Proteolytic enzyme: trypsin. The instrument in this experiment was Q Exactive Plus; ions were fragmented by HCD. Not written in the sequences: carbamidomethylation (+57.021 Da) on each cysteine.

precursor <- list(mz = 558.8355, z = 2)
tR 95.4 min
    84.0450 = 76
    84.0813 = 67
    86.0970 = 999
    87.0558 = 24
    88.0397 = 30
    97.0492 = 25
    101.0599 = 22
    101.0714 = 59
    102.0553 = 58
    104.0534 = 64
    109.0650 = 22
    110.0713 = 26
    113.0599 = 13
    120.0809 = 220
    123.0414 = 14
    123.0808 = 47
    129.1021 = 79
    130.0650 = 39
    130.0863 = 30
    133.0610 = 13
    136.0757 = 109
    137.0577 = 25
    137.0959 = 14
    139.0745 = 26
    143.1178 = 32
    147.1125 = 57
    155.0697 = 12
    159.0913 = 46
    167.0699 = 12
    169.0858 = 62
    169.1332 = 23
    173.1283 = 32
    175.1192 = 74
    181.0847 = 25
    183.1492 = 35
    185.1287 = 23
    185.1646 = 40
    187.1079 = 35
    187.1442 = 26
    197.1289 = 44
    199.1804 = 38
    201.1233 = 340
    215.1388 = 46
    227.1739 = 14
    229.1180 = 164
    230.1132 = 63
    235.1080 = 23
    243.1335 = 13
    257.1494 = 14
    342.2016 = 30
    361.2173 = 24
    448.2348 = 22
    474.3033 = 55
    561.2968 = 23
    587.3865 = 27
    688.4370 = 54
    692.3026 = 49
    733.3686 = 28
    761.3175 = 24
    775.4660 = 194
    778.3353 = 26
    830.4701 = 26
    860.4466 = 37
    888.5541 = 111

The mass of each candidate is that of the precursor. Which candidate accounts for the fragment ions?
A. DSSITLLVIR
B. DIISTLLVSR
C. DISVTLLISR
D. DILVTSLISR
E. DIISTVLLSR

The answer is DIISTLLVSR, option B. How many b and y ions does each candidate match? 1 for A, 9 for B, 3 for C, 5 for D and 7 for E.

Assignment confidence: very strong
Peak labels: 86.0970 is imm. L/I, 88.0397 is a1, 175.1192 is y1, 187.1079 is int VS, 187.1442 is int TL-CO, 197.1289 is int TL-H2O, 199.1804 is int II-CO, 201.1233 is a2, 215.1388 is int TL, 227.1739 is int II, 229.1180 is b2, 342.2016 is b3, 361.2173 is y3, 474.3033 is y4, 587.3865 is y5, 688.4370 is y6, 775.4660 is y7, 888.5541 is y8